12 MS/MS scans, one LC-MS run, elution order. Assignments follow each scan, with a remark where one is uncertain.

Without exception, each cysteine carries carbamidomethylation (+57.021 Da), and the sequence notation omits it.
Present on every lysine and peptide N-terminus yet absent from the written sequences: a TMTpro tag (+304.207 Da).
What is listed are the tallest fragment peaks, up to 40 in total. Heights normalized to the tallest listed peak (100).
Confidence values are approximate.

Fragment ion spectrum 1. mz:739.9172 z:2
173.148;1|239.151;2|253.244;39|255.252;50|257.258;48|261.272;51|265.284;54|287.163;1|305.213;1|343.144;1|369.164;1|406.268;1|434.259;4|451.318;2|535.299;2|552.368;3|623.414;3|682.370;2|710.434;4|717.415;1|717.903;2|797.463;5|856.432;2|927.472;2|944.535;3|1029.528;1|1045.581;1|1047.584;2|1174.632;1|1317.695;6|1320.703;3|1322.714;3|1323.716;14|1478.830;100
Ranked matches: {"ETFSSATK": "90%"}
Matched intensity: 31%
Cleavages seen: 7 of 7
Annotated peaks:
451.32: y1
552.37: y2
710.43: y4
797.46: y5
944.54: y6
1045.58: y7
434.26: b1
535.30: b2
682.37: b3
856.43: b5
927.47: b6
1478.83: precursor
305.21: whole tag

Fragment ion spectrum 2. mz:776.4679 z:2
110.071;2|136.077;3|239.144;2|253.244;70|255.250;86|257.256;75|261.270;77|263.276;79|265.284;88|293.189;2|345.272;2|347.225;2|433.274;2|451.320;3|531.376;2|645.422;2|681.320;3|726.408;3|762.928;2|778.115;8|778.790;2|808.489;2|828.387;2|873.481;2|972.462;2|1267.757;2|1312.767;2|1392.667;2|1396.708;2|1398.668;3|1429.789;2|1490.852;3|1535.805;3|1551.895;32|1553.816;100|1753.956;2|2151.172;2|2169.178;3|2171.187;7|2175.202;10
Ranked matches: {"LLAEQQNK": "85%", "INAEQQLK": "5%"}
Matched intensity: 1%
Cleavages seen: 2 of 7
Annotated peaks (first sequence):
451.32: y1
531.38: b2

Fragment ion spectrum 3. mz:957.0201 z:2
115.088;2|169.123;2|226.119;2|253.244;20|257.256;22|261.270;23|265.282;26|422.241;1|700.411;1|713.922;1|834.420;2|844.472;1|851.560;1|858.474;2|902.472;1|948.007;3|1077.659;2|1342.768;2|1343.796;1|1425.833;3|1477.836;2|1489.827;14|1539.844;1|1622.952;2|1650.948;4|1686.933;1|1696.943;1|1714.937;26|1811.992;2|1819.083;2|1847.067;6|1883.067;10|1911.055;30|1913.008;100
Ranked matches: {"TGQYSGIYGCAK": "60%"}
Annotated peaks:
902.47: y5
948.01: precursor-H2O++
1913.01: precursor

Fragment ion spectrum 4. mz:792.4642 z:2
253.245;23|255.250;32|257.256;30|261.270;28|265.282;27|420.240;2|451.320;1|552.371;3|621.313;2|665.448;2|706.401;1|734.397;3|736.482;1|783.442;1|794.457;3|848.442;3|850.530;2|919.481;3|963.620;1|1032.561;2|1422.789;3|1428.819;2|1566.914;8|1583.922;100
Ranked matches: {"DSNINALTK": "90%"}
Matched intensity: 45%
Cleavages seen: 7 of 8
Annotated peaks:
451.32: y1
552.37: y2
665.45: y3
736.48: y4
850.53: y5
963.62: y6
420.24: b1
621.31: b3
734.40: b4
848.44: b5
919.48: b6
1032.56: b7
706.40: a4
1583.92: precursor

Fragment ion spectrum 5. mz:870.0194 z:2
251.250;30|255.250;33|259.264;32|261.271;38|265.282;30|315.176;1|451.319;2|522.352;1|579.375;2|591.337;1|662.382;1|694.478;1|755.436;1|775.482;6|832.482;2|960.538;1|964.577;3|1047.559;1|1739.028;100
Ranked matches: {"QSAALGGASLGAK": "90%"}
Matched intensity: 40%
Cleavages seen: 9 of 12
Annotated peaks:
451.32: y1
522.35: y2
579.38: y3
964.58: y8
591.34: b3
662.38: b4
832.48: b6
960.54: b8
1047.56: b9
1739.03: precursor

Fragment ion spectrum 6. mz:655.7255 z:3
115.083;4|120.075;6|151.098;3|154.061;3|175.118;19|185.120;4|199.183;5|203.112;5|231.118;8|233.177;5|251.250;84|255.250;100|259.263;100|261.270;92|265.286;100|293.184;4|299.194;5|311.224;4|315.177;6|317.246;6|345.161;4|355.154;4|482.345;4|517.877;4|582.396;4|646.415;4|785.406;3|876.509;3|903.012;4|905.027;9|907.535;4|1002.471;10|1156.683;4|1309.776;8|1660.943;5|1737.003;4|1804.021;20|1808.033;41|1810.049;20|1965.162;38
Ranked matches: {"KLLAEQEQLER": "90%"}
Matched intensity: 10%
Cleavages seen: 4 of 10
Annotated peaks:
175.12: y1
1002.47: y8
482.35: b3++
582.40: b5++
646.42: b6++
1965.16: precursor

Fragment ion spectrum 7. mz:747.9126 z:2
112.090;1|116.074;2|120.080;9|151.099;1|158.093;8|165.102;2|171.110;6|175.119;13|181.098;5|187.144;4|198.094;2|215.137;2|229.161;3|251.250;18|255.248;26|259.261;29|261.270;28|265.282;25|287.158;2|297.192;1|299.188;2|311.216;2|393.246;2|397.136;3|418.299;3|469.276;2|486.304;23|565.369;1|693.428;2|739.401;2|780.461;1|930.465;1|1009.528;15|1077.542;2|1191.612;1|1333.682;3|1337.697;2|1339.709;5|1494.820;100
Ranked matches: {"LFQSNDPTLR": "99%"}
Matched intensity: 51%
Cleavages seen: 6 of 9
Annotated peaks:
175.12: y1
486.30: y4
930.47: y8
1077.54: y9
418.30: b1
565.37: b2
693.43: b3
780.46: b4
1009.53: b6
158.09: y1-NH3
469.28: y4-NH3
739.40: precursor-NH3++
1494.82: precursor
120.08: Imm-F

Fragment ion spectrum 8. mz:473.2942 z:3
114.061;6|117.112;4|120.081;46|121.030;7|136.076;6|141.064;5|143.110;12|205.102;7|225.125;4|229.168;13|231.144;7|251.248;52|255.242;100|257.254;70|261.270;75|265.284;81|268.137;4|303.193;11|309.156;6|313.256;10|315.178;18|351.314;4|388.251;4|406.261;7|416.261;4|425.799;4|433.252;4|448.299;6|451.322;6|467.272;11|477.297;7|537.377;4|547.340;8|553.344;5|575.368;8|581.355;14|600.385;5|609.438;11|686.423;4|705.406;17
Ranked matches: {"TAVELALLGAR": "90%"}
Matched intensity: 6%
Cleavages seen: 5 of 10
Annotated peaks:
416.26: y4
600.39: y6
406.26: b1
477.30: b2
705.41: b4

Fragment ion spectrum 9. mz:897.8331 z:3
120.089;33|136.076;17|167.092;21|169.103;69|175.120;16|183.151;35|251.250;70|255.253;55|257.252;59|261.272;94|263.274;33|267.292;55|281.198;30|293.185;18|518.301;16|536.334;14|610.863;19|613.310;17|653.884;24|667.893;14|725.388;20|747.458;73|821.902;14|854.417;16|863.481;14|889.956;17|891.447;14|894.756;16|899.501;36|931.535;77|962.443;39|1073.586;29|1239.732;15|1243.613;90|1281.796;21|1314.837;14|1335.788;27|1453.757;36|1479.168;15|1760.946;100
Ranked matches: {"LELSPSPPLPLPALSGSPADSSVR": "90%"}
Matched intensity: 34%
Cleavages seen: 7 of 23
Annotated peaks:
175.12: y1
962.44: y10
1243.61: y13
1453.76: y15
1760.95: y18
747.46: b4
931.54: b6
1335.79: b10
613.31: y13-H2O++

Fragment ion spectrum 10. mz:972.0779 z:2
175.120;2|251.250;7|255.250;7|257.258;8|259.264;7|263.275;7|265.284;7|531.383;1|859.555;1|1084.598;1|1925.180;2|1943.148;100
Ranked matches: {"LLGASLPLLSEEQLR": "60%"}
Annotated peaks:
175.12: y1
1084.60: y9
531.38: b2
859.56: b6
1943.15: precursor

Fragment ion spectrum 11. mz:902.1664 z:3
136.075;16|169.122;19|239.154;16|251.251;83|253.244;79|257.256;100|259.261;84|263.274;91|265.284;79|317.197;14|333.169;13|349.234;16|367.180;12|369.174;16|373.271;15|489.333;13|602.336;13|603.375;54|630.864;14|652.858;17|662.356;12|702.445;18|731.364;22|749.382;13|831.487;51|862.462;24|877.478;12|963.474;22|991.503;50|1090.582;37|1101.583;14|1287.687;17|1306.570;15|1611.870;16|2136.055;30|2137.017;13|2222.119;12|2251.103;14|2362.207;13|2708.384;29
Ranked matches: {"EMPSLEVITLSVNSVSTLEPVR": "90%"}
Matched intensity: 16%
Cleavages seen: 7 of 21
Annotated peaks:
1101.58: y10
1287.69: y12
662.36: b3
749.38: b4
862.46: b5
991.50: b6
1090.58: b7
731.36: b4-H2O

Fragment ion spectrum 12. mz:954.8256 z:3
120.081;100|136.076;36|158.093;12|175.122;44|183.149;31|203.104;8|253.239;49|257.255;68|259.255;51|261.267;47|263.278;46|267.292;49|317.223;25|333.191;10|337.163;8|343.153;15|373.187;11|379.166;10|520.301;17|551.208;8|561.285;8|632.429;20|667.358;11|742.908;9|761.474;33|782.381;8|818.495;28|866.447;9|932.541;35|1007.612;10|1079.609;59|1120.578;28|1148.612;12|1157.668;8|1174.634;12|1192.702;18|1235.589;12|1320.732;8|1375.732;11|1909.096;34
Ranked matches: {"TILEGNFIQYSGDPLQDFTLMR": "99%"}
Matched intensity: 46%
Cleavages seen: 13 of 21
Annotated peaks:
175.12: y1
520.30: y4
667.36: y5
782.38: y6
1120.58: y9
1235.59: y10
632.43: b3
761.47: b4
818.50: b5
932.54: b6
1079.61: b7
1192.70: b8
1320.73: b9
158.09: y1-NH3
120.08: Imm-F
136.08: Imm-Y

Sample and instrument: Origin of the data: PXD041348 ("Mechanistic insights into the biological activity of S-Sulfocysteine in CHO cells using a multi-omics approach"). Derived from Cricetulus griseus. Digestion was done with trypsin. Instrument | timsTOF Pro.